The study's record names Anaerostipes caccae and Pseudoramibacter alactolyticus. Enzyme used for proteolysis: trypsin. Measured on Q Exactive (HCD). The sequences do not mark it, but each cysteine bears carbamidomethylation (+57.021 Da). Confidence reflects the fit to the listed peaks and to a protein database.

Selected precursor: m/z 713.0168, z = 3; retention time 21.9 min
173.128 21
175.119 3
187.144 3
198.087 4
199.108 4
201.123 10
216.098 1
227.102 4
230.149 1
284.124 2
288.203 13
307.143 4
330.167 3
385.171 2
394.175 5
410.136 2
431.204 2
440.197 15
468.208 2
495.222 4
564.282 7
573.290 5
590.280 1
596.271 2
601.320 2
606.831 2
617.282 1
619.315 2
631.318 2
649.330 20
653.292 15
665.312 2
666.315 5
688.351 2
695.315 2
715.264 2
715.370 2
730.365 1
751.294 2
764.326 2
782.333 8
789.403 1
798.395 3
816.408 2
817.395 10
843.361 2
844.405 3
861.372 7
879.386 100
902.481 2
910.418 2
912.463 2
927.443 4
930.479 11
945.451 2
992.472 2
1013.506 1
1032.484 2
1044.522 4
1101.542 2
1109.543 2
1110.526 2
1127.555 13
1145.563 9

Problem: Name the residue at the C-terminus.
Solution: Residue: lysine (K).

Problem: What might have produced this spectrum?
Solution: SLETKEEINTIPEGTTSCK
Confidence: 99%

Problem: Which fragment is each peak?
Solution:
| m/z | ion |
|---|---|
| 173.128 | a2 |
| 198.087 | int. NT-H2O |
| 199.108 | int. PE-CO |
| 201.123 | b2 |
| 216.098 | int. NT |
| 227.102 | int. PE |
| 230.149 | int. TK |
| 284.124 | int. PEG |
| 307.143 | y2 |
| 330.167 | b3 |
| 385.171 | int. PEGT |
| 394.175 | y3 |
| 440.197 | y8++ |
| 495.222 | y4 |
| 564.282 | b10-H2O++ |
| 573.290 | b10++ |
| 596.271 | y5 |
| 653.292 | y6 |
| 688.351 | b6 |
| 764.326 | y7-H2O |
| 782.333 | y7 |
| 789.403 | a7 |
| 817.395 | b7 |
| 861.372 | y8-H2O |
| 879.386 | y8 |
| 902.481 | a8 |
| 912.463 | b8-H2O |
| 930.479 | b8 |
| 992.472 | y9 |
| 1044.522 | b9 |
| 1127.555 | b10-H2O |
| 1145.563 | b10 |

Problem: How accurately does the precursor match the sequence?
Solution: m/z calculated: 713.0158. Resulting error: +1.4 ppm.

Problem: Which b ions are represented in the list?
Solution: b2, b3, b6, b7, b8, b9 and b10.

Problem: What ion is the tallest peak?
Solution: m/z 879.386 represents y8, namely the last 8 residues (PEGTTSCK), charge 1+.